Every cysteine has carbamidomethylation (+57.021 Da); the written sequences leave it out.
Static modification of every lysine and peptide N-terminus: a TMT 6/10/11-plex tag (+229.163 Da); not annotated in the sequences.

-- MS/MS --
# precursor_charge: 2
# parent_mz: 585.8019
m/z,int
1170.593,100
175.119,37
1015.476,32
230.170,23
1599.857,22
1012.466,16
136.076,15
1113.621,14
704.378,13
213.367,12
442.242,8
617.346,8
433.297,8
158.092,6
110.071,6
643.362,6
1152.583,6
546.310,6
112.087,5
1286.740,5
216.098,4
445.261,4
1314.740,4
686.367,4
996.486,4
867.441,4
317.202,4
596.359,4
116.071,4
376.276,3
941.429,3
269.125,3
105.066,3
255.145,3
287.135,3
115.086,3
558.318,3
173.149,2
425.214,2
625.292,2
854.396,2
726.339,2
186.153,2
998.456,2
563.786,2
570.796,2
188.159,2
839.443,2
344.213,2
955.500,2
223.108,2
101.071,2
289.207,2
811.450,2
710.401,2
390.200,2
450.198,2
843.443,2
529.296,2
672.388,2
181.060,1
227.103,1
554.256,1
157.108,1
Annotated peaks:
- y1 +R, 175.119
- y4 +SYE, 554.256
- y5 +A, 625.292
- y6 +T, 726.339
- y7 +Q, 854.396
- b1 +S, 317.202
- b2 +Q, 445.261
- b3 +T, 546.310
- b4 +A, 617.346
- b5 +S, 704.378
- b6 +Y, 867.441
- b7 +E, 996.486
- y1-18, 157.108
- y1-17, 158.092
- y2-17, 287.135
- y3-17, 450.198
- b5-18, 686.367
- a1, 289.207
- a6, 839.443
- prec, 1170.593
- immonium Q, 101.071
- immonium R-17, 112.087
- immonium Y, 136.076
- intact tag, 230.170
Interpretation: SQTASYER (0.99)
Calculated monoisotopic mass: 1169.5880 Da; Explained intensity: 55%; Cleavages seen: 7 of 7; Protein match: RelA-associated inhibitor (PPP1R13L, Q8WUF5); Organism: Homo sapiens; Precursor neutral mass: 1169.589 Da; Peptide ends: one end was not made by the enzyme; Order not shown by the fragments: none

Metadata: The sample was sourced from Homo sapiens. Experimental condition: material: esophageal biopsy; multiplexed: Barrett's esophagus, paired adjacent normal and non-Barrett's control biopsies. Proteolysis was carried out with trypsin. Source instrument: Q Exactive HF-X. The software merged each recognised isotope cluster into one peak at charge 1.